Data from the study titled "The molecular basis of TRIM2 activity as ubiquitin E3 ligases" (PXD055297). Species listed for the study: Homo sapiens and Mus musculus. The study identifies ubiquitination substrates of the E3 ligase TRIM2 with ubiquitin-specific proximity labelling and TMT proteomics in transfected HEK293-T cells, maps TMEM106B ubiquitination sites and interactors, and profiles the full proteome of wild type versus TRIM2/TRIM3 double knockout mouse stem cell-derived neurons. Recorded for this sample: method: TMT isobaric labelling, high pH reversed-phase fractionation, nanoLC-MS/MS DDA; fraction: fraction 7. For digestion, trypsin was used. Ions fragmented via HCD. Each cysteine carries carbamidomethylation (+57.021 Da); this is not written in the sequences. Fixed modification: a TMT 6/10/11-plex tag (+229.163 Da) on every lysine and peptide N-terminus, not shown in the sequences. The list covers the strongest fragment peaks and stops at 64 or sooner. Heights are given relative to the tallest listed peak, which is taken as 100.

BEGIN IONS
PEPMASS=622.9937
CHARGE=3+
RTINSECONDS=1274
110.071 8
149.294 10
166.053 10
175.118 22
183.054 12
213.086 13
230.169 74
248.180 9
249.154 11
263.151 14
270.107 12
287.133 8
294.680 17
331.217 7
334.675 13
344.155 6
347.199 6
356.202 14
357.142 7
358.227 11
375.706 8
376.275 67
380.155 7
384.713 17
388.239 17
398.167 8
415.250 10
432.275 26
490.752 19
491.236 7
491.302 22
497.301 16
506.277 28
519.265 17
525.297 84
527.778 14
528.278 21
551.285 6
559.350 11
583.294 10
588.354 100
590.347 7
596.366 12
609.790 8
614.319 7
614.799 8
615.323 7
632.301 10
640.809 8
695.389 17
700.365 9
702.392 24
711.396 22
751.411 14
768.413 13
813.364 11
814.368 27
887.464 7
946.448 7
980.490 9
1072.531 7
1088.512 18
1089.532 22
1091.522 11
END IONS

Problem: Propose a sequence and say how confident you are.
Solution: TGHVSGPDGQNPDK
Match probability: 0.99
Competing matches: none close

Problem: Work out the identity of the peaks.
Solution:
mz,ion
376.28,y1
491.30,y2
588.35,y3
294.68,y3²⁺
702.39,y4
331.22,b1
388.24,b2
525.30,b3
263.15,b3²⁺
711.40,b5
356.20,b5²⁺
768.41,b6
384.71,b6²⁺
980.49,b8
490.75,b8²⁺
519.27,b9²⁺
583.29,b10²⁺
347.20,b5-H2O²⁺
375.71,b6-H2O²⁺
497.30,a3
213.09,int PD
270.11,int GPD
357.14,int SGPD
398.17,int PDGQ
110.07,immonium H
230.17,whole tag